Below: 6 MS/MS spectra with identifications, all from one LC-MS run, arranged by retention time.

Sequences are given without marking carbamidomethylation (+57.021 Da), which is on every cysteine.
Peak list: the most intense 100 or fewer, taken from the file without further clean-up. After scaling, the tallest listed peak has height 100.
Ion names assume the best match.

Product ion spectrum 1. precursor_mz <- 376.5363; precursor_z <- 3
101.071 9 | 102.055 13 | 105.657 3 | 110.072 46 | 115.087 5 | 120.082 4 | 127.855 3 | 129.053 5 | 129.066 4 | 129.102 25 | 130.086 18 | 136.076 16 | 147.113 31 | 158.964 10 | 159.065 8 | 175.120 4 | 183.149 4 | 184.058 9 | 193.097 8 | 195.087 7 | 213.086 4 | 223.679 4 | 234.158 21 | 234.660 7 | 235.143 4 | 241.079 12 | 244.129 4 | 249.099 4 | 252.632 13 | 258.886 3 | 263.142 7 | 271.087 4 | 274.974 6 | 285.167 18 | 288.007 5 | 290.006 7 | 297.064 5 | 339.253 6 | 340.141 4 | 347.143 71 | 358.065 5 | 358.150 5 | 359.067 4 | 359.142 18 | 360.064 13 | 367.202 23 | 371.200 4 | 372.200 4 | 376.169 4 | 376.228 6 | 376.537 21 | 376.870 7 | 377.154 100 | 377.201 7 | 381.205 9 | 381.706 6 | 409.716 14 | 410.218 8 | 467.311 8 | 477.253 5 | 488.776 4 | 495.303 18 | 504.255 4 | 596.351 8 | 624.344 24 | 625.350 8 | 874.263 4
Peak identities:
147.113	y(1) +K
367.202	y(3) +GY
504.255	y(4) +H
252.632	y(4)^2
129.066	b(2) +GA
285.167	b(3) +R
495.303	b(5) +PI
624.344	b(6) +E
381.205	b(7)^2 +H
409.716	b(8)^2 +G
129.102	y(1)-H2O
130.086	y(1)-NH3
101.071	a(2)
467.311	a(5)
596.351	a(6)
376.537	p^3
195.087	internal-HG
358.150	internal-HGY
102.055	imm. E
110.072	imm. H
136.076	imm. Y
376.870	p^3 M+1
377.201	p^3 M+2
381.706	b(7)^2 M+1
410.218	b(8)^2 M+1
625.350	b(6) M+1
Best hit: GARPIEHGYK (prob. 99%)
Precursor mass error: -1.1 ppm

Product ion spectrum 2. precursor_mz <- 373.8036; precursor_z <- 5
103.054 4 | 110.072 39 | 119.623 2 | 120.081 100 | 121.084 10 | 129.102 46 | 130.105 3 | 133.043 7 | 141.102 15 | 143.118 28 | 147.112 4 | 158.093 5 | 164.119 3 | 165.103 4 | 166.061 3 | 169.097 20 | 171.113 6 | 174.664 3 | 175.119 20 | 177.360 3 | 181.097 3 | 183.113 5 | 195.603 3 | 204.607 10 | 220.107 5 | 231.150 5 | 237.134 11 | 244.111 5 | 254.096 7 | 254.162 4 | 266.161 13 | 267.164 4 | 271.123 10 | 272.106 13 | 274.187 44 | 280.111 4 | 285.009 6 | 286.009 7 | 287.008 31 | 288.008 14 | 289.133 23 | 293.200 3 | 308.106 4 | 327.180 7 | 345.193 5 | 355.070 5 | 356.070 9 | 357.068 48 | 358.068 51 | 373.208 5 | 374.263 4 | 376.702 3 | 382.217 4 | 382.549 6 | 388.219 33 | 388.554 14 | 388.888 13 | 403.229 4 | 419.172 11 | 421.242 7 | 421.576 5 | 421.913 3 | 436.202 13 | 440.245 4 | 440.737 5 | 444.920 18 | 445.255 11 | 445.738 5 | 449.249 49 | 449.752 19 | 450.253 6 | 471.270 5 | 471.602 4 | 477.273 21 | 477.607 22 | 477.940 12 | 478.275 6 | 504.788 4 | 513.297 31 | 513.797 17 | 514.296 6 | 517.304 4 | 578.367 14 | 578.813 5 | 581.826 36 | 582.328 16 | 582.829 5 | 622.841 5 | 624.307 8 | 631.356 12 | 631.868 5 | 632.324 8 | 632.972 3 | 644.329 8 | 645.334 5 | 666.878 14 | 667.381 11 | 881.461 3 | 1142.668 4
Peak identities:
175.119	y(1) +R
274.187	y(2) +V
403.229	y(3) +E
449.249	y(8)^2
513.297	y(9)^2 +K
581.826	y(10)^2 +H
388.219	y(10)^3
631.356	y(11)^2 +V
421.242	y(11)^3
666.878	y(12)^2 +A
444.920	y(12)^3
477.273	y(13)^3 +P
289.133	b(2) +KC
436.202	b(3) +F
440.245	b(11)^3
158.093	y(1)-NH3
440.737	y(8)-NH3^2
622.841	y(11)-NH3^2
271.123	b(2)-H2O
272.106	b(2)-NH3
419.172	b(3)-NH3
141.102	internal-PA-CO
143.118	internal-AV-CO
169.097	internal-PA
171.113	internal-AV
237.134	internal-VH
254.162	internal-PR
266.161	internal-HK
280.111	internal-CF-CO
308.106	internal-CF
624.307	internal-PRPSGE
110.072	imm. H
120.081	imm. F
133.043	imm. C(cam)
121.084	imm. F M+1
267.164	internal-HK M+1
388.554	y(10)^3 M+1
388.888	y(10)^3 M+2
421.576	y(11)^3 M+1
421.913	y(11)^3 M+2
445.255	y(12)^3 M+1
449.752	y(8)^2 M+1
450.253	y(8)^2 M+2
477.607	y(13)^3 M+1
477.940	y(13)^3 M+2
478.275	y(13)^3 M+3
513.797	y(9)^2 M+1
514.296	y(9)^2 M+2
582.328	y(10)^2 M+1
582.829	y(10)^2 M+2
667.381	y(12)^2 M+1
Best hit: KCFPAVHKPRPSGEVR (prob. 99%)
Precursor mass error: -4.0 ppm

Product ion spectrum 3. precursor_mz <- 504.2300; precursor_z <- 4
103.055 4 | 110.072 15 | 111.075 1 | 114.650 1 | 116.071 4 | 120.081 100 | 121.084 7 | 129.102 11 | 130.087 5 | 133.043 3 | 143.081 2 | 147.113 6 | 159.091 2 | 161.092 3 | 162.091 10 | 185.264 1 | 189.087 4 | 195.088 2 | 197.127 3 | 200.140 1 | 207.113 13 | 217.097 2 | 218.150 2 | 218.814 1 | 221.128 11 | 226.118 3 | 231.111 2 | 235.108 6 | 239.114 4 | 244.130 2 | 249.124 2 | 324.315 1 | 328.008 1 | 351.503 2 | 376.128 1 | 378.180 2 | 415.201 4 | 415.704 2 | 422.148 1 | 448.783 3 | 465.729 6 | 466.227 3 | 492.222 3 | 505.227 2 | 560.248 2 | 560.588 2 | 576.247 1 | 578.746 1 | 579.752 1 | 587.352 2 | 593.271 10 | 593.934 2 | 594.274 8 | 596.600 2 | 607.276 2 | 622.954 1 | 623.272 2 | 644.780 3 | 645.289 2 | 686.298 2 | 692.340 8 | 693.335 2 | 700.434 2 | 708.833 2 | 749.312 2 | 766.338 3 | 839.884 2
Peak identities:
147.113	y(1) +K
218.150	y(2) +A
378.180	y(3) +C
492.222	y(4) +N
593.271	y(5) +T
692.340	y(6) +V
415.201	y(7)^2 +H
465.729	y(8)^2 +T
644.780	y(11)^2 +DQD
708.833	y(12)^2 +K
766.338	y(13)^2 +D
839.884	y(14)^2 +F
560.248	y(14)^3
593.934	y(15)^3 +T
622.954	y(16)^3 +S
235.108	b(2) +FS
623.272	b(16)^3
129.102	y(1)-H2O
130.087	y(1)-NH3
200.140	y(2)-H2O
576.247	y(5)-NH3
578.746	y(10)-NH3^2
217.097	b(2)-H2O
207.113	a(2)
161.092	internal-ST-CO
189.087	internal-ST
221.128	internal-TF-CO
231.111	internal-TF-H2O
239.114	internal-TH
244.130	internal-DK
249.124	internal-TF
376.128	internal-TNC
110.072	imm. H
120.081	imm. F
133.043	imm. C(cam)
111.075	imm. H M+1
121.084	imm. F M+1
415.704	y(7)^2 M+1
466.227	y(8)^2 M+1
560.588	y(14)^3 M+1
594.274	y(5) M+1
Best hit: FSTFDKDQDTHVTNCAK (prob. 99%)
Precursor mass error: +0.5 ppm

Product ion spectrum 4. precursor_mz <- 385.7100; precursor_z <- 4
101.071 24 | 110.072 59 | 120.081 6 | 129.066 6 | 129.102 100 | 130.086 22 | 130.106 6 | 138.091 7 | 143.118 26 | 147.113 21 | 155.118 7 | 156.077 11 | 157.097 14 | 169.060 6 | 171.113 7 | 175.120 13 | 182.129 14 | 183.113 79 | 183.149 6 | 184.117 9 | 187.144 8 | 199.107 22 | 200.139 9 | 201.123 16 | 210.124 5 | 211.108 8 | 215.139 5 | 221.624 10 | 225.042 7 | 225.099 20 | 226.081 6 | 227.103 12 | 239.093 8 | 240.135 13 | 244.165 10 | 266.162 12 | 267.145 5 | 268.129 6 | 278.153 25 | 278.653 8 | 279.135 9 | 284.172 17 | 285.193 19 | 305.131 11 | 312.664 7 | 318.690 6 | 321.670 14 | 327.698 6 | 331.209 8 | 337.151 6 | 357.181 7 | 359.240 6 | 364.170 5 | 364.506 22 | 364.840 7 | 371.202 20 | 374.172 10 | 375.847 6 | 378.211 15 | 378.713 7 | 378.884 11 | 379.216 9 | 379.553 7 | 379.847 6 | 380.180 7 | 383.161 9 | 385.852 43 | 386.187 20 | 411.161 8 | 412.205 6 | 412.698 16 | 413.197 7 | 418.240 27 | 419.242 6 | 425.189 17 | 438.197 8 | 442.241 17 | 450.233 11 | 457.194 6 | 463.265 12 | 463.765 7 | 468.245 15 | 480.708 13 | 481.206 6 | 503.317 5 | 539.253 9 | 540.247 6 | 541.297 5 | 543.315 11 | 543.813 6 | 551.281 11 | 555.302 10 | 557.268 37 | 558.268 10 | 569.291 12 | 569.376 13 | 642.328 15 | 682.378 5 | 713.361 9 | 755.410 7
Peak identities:
147.113	y(1) +K
284.172	y(2) +H
371.202	y(3) +S
442.241	y(4) +A
221.624	y(4)^2
557.268	y(5) +D
279.135	y(5)^2
713.361	y(7) +GV
357.181	y(7)^2
129.102	y(1)-H2O
130.086	y(1)-NH3
266.162	y(2)-H2O
267.145	y(2)-NH3
539.253	y(5)-H2O
412.205	y(8)-H2O^2
412.698	y(8)-NH3^2
226.081	b(2)-H2O
468.245	b(4)-NH3
569.291	b(5)-NH3
682.378	b(6)-NH3
101.071	a(1)
411.161	internal-DASH
110.072	imm. H
130.106	y(1)-H2O M+1
413.197	y(8)-NH3^2 M+1
558.268	y(5) M+1
Best hit: QDKLTLQGVDASHK (prob. 90%)
Precursor mass error: +3.6 ppm

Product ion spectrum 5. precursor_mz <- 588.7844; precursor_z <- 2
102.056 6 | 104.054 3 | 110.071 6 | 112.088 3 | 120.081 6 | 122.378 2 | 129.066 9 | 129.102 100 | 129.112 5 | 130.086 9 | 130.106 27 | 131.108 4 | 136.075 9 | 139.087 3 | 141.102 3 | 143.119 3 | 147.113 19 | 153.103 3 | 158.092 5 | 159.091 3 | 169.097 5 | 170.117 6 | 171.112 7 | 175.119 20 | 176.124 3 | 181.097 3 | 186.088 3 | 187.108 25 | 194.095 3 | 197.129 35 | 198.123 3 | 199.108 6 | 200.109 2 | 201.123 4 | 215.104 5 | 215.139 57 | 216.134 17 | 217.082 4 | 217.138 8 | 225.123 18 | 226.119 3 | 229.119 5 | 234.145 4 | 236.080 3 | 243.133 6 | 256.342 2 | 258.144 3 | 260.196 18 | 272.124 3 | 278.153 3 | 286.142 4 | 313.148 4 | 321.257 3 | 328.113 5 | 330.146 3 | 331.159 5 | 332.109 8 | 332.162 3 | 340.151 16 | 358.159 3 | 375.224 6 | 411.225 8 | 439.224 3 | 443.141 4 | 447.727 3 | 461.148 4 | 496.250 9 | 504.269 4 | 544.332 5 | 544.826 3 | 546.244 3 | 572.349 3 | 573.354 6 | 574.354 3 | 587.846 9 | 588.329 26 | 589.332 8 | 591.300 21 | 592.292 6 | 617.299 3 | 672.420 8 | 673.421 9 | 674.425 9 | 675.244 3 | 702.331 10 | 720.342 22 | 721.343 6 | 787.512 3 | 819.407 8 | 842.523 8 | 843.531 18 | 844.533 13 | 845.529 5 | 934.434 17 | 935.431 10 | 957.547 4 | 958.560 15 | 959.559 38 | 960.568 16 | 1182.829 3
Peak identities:
147.113	y(1) +K
260.196	y(2) +L
375.224	y(3) +D
504.269	y(4) +E
591.300	y(5) +S
720.342	y(6) +E
819.407	y(7) +V
934.434	y(8) +D
243.133	b(2) +EI
358.159	b(3) +D
129.102	y(1)-H2O
130.086	y(1)-NH3
702.331	y(6)-H2O
225.123	b(2)-H2O
340.151	b(3)-H2O
439.224	b(4)-H2O
102.056	a(1)
215.139	a(2)
332.109	internal-SED
461.148	internal-ESED
130.106	y(1)-H2O M+1
131.108	y(1)-H2O M+2
721.343	y(6) M+1
935.431	y(8) M+1
Best hit: EIDVESEDLK (prob. 99%)
Precursor mass error: -1.3 ppm

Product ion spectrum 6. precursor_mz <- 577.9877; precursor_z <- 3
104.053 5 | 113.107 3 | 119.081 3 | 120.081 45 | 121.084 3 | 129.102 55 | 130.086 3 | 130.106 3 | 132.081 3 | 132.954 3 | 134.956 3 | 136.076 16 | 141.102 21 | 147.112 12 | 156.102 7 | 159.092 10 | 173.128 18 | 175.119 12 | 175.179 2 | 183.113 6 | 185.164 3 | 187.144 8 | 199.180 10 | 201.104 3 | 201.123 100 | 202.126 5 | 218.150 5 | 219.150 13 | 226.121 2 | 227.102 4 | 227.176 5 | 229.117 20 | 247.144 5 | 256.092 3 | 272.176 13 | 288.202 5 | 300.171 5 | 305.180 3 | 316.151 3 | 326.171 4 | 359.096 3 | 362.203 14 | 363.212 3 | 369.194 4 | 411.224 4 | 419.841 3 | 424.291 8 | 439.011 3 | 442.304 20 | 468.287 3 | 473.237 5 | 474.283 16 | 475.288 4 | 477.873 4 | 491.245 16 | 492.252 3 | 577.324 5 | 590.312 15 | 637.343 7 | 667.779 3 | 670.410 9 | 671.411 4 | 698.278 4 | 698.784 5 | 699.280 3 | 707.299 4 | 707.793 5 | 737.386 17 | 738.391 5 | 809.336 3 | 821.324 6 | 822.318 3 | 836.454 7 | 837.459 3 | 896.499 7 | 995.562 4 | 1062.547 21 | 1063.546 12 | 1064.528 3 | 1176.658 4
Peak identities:
147.112	y(1) +K
218.150	y(2) +A
305.180	y(3) +S
362.203	y(4) +G
491.245	y(5) +E
590.312	y(6) +V
737.386	y(7) +F
369.194	y(7)^2
836.454	y(8) +V
1062.547	y(10) +PE
229.117	b(2) +DI
316.151	b(3) +S
670.410	b(6) +LKL
896.499	b(8) +PE
995.562	b(9) +V
129.102	y(1)-H2O
130.086	y(1)-NH3
473.237	y(5)-H2O
411.224	b(4)-H2O
201.123	a(2)
219.150	internal-VF-CO
227.102	internal-PE
247.144	internal-VF
326.171	internal-PEV
442.304	internal-ISLK
120.081	imm. F
121.084	imm. F M+1
130.106	y(1)-H2O M+1
202.126	a(2) M+1
492.252	y(5) M+1
671.411	b(6) M+1
738.391	y(7) M+1
837.459	y(8) M+1
1063.546	y(10) M+1
Best hit: DISLKLPEVFVEGSAK (prob. 99%)
Precursor mass error: -2.4 ppm

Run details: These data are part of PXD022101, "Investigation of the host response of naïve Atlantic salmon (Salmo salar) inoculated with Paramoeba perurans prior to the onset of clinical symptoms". Organism of origin: Salmo salar. The sample: material: blood serum. The digest was prepared with trypsin. Instrument = Q Exactive; fragmentation = HCD.